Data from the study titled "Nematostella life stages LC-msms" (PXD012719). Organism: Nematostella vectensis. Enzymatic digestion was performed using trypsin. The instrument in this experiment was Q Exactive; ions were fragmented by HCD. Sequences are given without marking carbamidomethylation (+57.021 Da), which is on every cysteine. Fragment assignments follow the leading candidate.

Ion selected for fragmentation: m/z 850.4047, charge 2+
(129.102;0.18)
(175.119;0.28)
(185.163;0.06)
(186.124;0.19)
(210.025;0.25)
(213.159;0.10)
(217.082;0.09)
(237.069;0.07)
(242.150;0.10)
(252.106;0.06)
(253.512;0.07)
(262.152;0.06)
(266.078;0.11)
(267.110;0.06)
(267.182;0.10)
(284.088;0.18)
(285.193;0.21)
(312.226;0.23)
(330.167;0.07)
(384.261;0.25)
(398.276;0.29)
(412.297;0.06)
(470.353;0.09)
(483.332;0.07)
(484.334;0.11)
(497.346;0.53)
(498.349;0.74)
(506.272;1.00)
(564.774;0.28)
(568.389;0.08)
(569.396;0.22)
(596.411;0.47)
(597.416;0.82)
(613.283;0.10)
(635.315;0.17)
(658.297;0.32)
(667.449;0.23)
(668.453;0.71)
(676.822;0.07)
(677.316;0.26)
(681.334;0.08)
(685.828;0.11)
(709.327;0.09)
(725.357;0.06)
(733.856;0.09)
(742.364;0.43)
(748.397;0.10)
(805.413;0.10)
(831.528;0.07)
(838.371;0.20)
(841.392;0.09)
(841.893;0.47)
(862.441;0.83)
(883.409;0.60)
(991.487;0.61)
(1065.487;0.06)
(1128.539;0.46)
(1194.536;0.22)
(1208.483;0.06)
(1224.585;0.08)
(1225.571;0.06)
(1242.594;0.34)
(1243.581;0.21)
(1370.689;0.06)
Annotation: 175.119 -> y1, 217.082 -> b2, 242.150 -> int. IQ, 262.152 -> y2, 267.110 -> int. HE, 330.167 -> b3, 506.272 -> y4, 564.774 -> y10(2+), 613.283 -> y11-NH3(2+), 635.315 -> y5, 676.822 -> y12-H2O(2+), 677.316 -> y12-NH3(2+), 681.334 -> a6, 685.828 -> y12(2+), 709.327 -> b6, 733.856 -> y13-NH3(2+), 742.364 -> y13(2+), 748.397 -> y6, 805.413 -> y7, 838.371 -> b7, 841.392 -> prec-H2O(2+), 841.893 -> prec-NH3(2+), 862.441 -> y8, 991.487 -> y9, 1065.487 -> b10, 1128.539 -> y10, 1194.536 -> b11, 1224.585 -> y11-H2O, 1225.571 -> y11-NH3, 1242.594 -> y11
Proposed peptide: TDIQNHEGGLEPFSR [0.99]
Elemental formula: C72H110N22O26 | Precursor error: -0.8 ppm | Bonds covered: 12 of 14 | Neutral mass: 1698.795 Da